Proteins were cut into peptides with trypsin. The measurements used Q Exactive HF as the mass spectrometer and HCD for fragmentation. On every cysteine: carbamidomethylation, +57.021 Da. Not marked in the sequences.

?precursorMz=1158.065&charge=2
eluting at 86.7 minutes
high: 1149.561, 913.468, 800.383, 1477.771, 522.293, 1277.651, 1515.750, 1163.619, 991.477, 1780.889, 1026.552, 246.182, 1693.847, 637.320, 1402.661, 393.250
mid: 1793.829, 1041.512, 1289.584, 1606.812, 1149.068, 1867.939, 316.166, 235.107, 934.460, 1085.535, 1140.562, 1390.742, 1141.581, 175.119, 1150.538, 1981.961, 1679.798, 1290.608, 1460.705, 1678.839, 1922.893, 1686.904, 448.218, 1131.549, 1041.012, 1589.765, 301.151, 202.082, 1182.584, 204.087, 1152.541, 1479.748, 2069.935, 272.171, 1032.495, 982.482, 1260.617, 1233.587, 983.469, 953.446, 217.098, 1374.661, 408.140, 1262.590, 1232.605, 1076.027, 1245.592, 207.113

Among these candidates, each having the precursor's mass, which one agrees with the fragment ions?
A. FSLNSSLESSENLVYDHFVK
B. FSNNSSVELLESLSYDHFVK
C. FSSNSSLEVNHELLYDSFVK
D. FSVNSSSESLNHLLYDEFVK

The answer is FSVNSSSESLNHLLYDEFVK, option D.

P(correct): 99%
Peak identities:
mz,ion
202.082,internal-NS
207.113,a2
217.098,b2-H2O
235.107,b2
246.182,y2
301.151,internal-SVN
316.166,b3-H2O
393.250,y3
408.140,internal-YDE
448.218,b4
522.293,y4
637.320,y5
800.383,y6
913.468,y7
934.460,y16++
953.446,b17-NH3++
982.482,y17-H2O++
991.477,y17++
1026.552,y8
1032.495,y18-NH3++
1041.012,y18++
1041.512,y18++ isotope
1076.027,y19-NH3++
1149.068,precursor-H2O++
1149.561,precursor-NH3++
1163.619,y9
1260.617,y10-NH3
1277.651,y10
1289.584,b12
1374.661,a13
1390.742,y11
1402.661,b13
1477.771,y12
1515.750,b14
1589.765,y13-NH3
1606.812,y13
1678.839,b15
1693.847,y14
1780.889,y15
1793.829,b16
1867.939,y16
1922.893,b17
1981.961,y17
2069.935,b18